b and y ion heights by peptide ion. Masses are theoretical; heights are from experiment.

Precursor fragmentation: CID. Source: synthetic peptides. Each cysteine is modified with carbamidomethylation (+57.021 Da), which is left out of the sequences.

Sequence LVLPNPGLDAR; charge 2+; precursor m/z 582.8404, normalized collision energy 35
952.521,18 (y9)
919.525,6 (b9)
839.437,100 (y8)
742.384,3 (y7)
628.341,19 (y6)
537.340,4 (b5)
476.764,87 (y9++)
420.222,59 (y8++)
361.183,2 (y3)
326.244,18 (b3)
246.156,10 (y2)
213.160,23 (b2)

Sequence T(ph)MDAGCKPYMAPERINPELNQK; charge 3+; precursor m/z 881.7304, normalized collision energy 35
1337.717,6 (y11)
1235.429,3 (b10)
1231.585,6 (y21++)
1185.010,3 (b20++)
1166.065,20 (y20++)
1127.988,9 (b19++)
1108.551,51 (y19++)
1073.033,43 (y18++)
1071.446,14 (b18++)
1044.522,31 (y17++)
964.507,31 (y16++)
958.399,9 (b16++)
955.521,9 (y8)
901.377,100 (b15++)
900.459,100 (y15++)
851.933,29 (y14++)
842.437,3 (y7)
770.401,6 (y13++)
766.785,11 (b13++)
728.394,26 (y6)
716.178,20 (b6)
704.881,20 (y12++)
669.362,26 (y11++)
653.737,3 (b11++)
631.341,3 (y5)
618.218,11 (b10++)
556.147,17 (b5)
502.298,26 (y4)
389.214,9 (y3)

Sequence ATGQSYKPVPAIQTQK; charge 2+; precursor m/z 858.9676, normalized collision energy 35
1570.822,2 (b15)
1442.764,5 (b14)
1359.763,6 (y12)
1341.716,9 (b13)
1272.731,8 (y11)
1213.658,18 (b12)
1109.668,22 (y10)
1100.573,6 (b11)
981.573,100 (y9)
932.484,33 (b9)
884.520,3 (y8)
833.415,2 (b8)
823.449,7 (y15++)
785.452,56 (y7)
772.925,12 (y14++)
744.414,5 (y13++)
736.362,10 (b7)
721.886,2 (b14++)
688.399,2 (y6)
680.385,2 (y12++)
671.362,2 (b13++)
617.362,6 (y5)
608.267,7 (b6)
607.332,2 (b12++)
555.338,7 (y10++)
504.278,7 (y4)
445.204,3 (b5)
442.764,1 (y8++)
417.211,2 (b8++)
376.219,7 (y3)
358.172,3 (b4)

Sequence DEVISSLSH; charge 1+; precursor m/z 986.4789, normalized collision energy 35
871.452,57 (y8)
831.409,56 (b8)
744.377,37 (b7)
742.409,64 (y7)
643.341,79 (y6)
631.293,32 (b6)
544.261,21 (b5)
530.257,100 (y5)
457.229,45 (b4)
443.225,46 (y4)
356.193,26 (y3)
344.145,59 (b3)

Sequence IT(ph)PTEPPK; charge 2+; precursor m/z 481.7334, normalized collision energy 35
849.375,4 (y7)
668.361,100 (y6)
622.248,12 (b5)
571.309,2 (y5)
470.261,2 (y4)
425.191,2 (y7++)
341.218,48 (y3)
334.684,15 (y6++)
295.105,42 (b2)
244.166,2 (y2)
147.113,2 (y1)

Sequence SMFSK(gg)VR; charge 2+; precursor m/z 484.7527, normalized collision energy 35
794.387,10 (b6)
750.426,100 (y5)
695.318,13 (b5)
603.357,46 (y4)
516.325,14 (y3)
453.180,6 (b4)
441.237,6 (y6++)
375.716,87 (y5++)
366.148,13 (b3)
274.187,20 (y2)
219.080,27 (b2)
175.119,9 (y1)

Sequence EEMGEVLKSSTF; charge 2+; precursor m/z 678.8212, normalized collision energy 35
1227.593,1 (y11)
1191.556,12 (b11)
1098.550,21 (y10)
1090.509,18 (b10)
1003.477,7 (b9)
967.509,31 (y9)
916.444,16 (b8)
910.488,10 (y8)
788.349,35 (b7)
781.445,63 (y7)
682.377,3 (y6)
614.300,11 (y11++)
596.282,49 (b11++)
576.197,14 (b5)
569.293,100 (y5)
549.779,20 (y10++)
545.758,6 (b10++)
502.242,2 (b9++)
484.258,3 (y9++)
458.726,2 (b8++)
455.748,2 (y8++)
447.154,4 (b4)
441.198,9 (y4)
391.226,2 (y7++)
390.133,4 (b3)
354.166,4 (y3)
341.692,2 (y6++)
267.134,14 (y2)
259.092,9 (b2)

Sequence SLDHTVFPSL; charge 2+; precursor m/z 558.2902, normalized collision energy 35
984.479,5 (b9)
915.457,2 (y8)
897.446,1 (b8)
800.430,100 (y7)
653.325,23 (b6)
492.743,27 (b9++)
463.255,23 (y4)
449.227,13 (b8++)
316.187,65 (y3)
219.134,3 (y2)
201.123,1 (b2)

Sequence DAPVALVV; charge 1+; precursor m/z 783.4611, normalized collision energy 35
666.382,100 (b7)
597.397,9 (y6)
567.314,30 (b6)
454.230,5 (b5)

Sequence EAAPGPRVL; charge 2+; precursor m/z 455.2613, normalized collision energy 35
709.436,3 (y7)
638.398,44 (y6)
541.346,6 (y5)
484.324,5 (y4)
355.221,16 (y7++)
319.703,100 (y6++)
272.124,10 (b3)
231.170,1 (y2)
201.087,4 (b2)

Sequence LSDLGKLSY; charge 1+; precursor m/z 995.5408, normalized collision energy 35
882.457,2 (y8)
814.467,65 (b8)
795.425,10 (y7)
727.435,100 (b7)
680.398,23 (y6)
614.351,33 (b6)
567.314,10 (y5)
510.292,6 (y4)
486.256,12 (b5)
429.234,7 (b4)
316.150,6 (b3)

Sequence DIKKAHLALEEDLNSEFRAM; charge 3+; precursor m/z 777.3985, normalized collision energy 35
1524.700,3 (y13)
1476.806,1 (b13)
1453.663,6 (y12)
1363.722,2 (b12)
1340.579,12 (y11)
1248.695,8 (b11)
1211.536,22 (y10)
1119.652,8 (b10)
1108.081,5 (y19++)
1091.069,24 (b19++)
1082.494,62 (y9)
1055.550,19 (b18++)
1051.539,20 (y18++)
990.609,15 (b9)
987.491,22 (y17++)
977.499,50 (b17++)
967.467,39 (y8)
923.444,17 (y16++)
903.965,68 (b16++)
887.925,10 (y15++)
877.525,17 (b8)
854.383,76 (y7)
839.444,22 (b15++)
819.396,5 (y14++)
806.488,47 (b7)
795.928,23 (b14++)
762.854,22 (y13++)
740.340,65 (y6)
738.906,100 (b13++)
727.335,60 (y12++)
693.404,52 (b6)
682.364,65 (b12++)
670.793,12 (y11++)
653.308,36 (y5)
624.851,57 (b11++)
606.272,12 (y10++)
560.330,26 (b10++)
556.345,5 (b5)
541.750,6 (y9++)
524.265,42 (y4)
495.808,23 (b9++)
485.308,7 (b4)
484.237,6 (y8++)
439.266,15 (b8++)
427.695,3 (y7++)
403.748,6 (b7++)
377.197,14 (y3)
370.673,2 (y6++)
357.213,5 (b3)
347.206,2 (b6++)
327.157,3 (y5++)
278.676,5 (b5++)
243.158,3 (b4++)
229.118,3 (b2)

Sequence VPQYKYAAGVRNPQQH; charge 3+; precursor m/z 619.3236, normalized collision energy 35
935.481,2 (y8)
878.948,15 (y15++)
850.947,100 (b15++)
830.421,35 (y14++)
786.918,30 (b14++)
779.391,7 (y6)
766.392,30 (y13++)
722.888,4 (b13++)
684.860,13 (y12++)
674.362,9 (b12++)
620.813,2 (y11++)
539.290,7 (b10++)
509.247,7 (y4)
503.762,4 (y9++)
488.250,4 (b4)
468.244,2 (y8++)